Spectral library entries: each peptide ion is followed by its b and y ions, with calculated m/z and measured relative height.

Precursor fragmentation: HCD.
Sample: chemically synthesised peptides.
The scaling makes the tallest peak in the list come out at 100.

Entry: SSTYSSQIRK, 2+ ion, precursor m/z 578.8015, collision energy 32
147.113	4	y1
175.071	12	b2
276.119	5	b3
303.214	8	y2
359.714	6	y6²⁺
416.298	6	y3
441.246	16	y7²⁺
491.769	19	y8²⁺
535.285	10	y9²⁺
544.357	7	y4
631.389	31	y5
718.421	100	y6
881.484	58	y7
982.532	27	y8
1010.490	2	b9
1069.564	2	y9

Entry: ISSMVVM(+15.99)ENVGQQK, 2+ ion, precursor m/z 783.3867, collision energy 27
147.113	23	y1
201.123	14	b2
275.171	17	y2
288.155	15	b3
403.230	10	y3
460.251	44	y4
518.264	12	b5
559.320	13	y5
673.363	12	y6
802.405	29	y7
949.441	50	y8
1048.509	100	y9
1147.578	39	y10
1419.661	10	b13

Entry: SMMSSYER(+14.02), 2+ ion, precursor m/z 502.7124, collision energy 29
189.135	7	y1
219.080	34	b2
318.177	2	y2
350.120	2	b3
393.676	2	y6²⁺
481.241	8	y3
655.305	72	y5
786.345	100	y6

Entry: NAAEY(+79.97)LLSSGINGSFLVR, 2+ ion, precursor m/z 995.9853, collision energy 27
175.119	14	y1
186.087	9	b2
257.124	6	b3
274.187	7	y2
386.167	8	b4
387.271	8	y3
534.340	7	y4
621.372	5	y5
629.197	25	b5
678.393	13	y6
742.281	38	b6
792.436	34	y7
855.365	33	b7
903.445	7	y16²⁺
905.520	7	y8
942.397	9	b8
962.542	54	y9
1049.574	50	y10
1136.606	100	y11
1199.534	5	b11
1249.690	38	y12
1362.774	20	y13
1605.804	6	y14

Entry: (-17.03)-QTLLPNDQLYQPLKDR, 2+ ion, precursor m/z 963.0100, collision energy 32
175.119	35	y1
213.087	1	b2
290.146	23	y2
326.171	26	b3
418.241	17	y3
439.255	12	b4
531.325	4	y4
580.825	7	y9²⁺
628.378	100	y5
638.338	5	y10²⁺
695.360	7	y11²⁺
743.886	94	y12²⁺
756.436	31	y6
765.378	1	b7
800.428	9	y13²⁺
893.436	2	b8
919.500	41	y7
1006.520	4	b9
1032.584	20	y8
1160.642	18	y9
1275.669	12	y10
1389.712	10	y11
1486.765	83	y12

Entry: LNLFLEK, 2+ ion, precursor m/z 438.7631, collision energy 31
147.113	44	y1
228.134	100	b2
276.155	58	y2
341.218	8	b3
389.239	79	y3
488.287	8	b4
536.308	69	y4
649.392	76	y5
763.435	76	y6

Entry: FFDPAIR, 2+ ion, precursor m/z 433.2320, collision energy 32
175.119	7	y1
228.650	3	y4²⁺
288.203	1	y2
295.144	3	b2
359.240	3	y3
410.171	2	b3
456.293	100	y4
571.320	17	y5
718.388	9	y6

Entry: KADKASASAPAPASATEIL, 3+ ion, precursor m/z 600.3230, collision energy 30
132.102	79	y1
200.139	4	b2
245.186	80	y2
315.166	7	b3
336.687	3	b7²⁺
374.229	3	y3
380.203	4	b8²⁺
415.722	20	b9²⁺
443.261	5	b4
464.248	32	b10²⁺
475.276	4	y4
499.767	100	b11²⁺
514.298	7	b5
548.293	25	b12²⁺
583.812	91	b13²⁺
601.330	7	b6
627.328	61	b14²⁺
662.846	53	b15²⁺
672.367	14	b7
713.370	47	b16²⁺
759.400	12	b8
777.892	82	b17²⁺
801.435	5	y8
830.437	42	b9
834.434	16	b18²⁺
927.489	4	b10
969.525	4	y10
998.527	47	b11
1166.616	7	b13
1324.686	5	b15

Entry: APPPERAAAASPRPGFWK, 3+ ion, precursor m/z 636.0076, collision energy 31
147.113	7	y1
169.097	16	b2
266.150	2	b3
333.192	2	y2
634.335	1	y5
707.889	2	y13²⁺
787.415	6	b16²⁺
820.936	17	y15²⁺
861.458	10	b9
869.463	100	y16²⁺
880.455	4	b17²⁺
887.489	2	y7
917.989	4	y17²⁺
974.521	1	y8

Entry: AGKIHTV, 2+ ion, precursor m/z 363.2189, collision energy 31
110.071	90	imm H
118.086	44	y1
129.066	44	b2
219.134	100	y2
254.156	39	b5²⁺
257.161	23	b3
299.190	11	y5²⁺
304.679	52	b6²⁺
327.700	71	y6²⁺
356.193	97	y3
370.245	32	b4
469.277	34	y4
507.304	85	b5
597.372	27	y5
608.352	11	b6
654.393	62	y6

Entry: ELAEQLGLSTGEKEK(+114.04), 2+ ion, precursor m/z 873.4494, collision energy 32
243.134	26	b2
261.156	13	y1
314.171	17	b3
390.198	9	y2
443.214	12	b4
518.293	33	y3
571.272	13	b5
647.336	9	y4
684.356	7	b6
704.357	30	y5
716.868	1	y12²⁺
741.378	4	b7
752.386	2	y13²⁺
805.405	31	y6
854.462	3	b8
892.437	64	y7
1005.521	22	y8
1062.543	100	y9
1175.627	40	y10
1303.685	9	y11
1432.728	7	y12
1485.743	3	b14
1503.765	7	y13

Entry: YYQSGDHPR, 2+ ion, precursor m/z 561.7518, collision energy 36
175.119	16	y1
272.172	41	y2
327.134	15	b2
334.659	3	y6²⁺
398.688	3	y7²⁺
409.231	80	y3
455.193	5	b3
480.220	6	y8²⁺
524.258	4	y4
581.279	32	y5
668.311	100	y6
796.370	90	y7
959.433	17	y8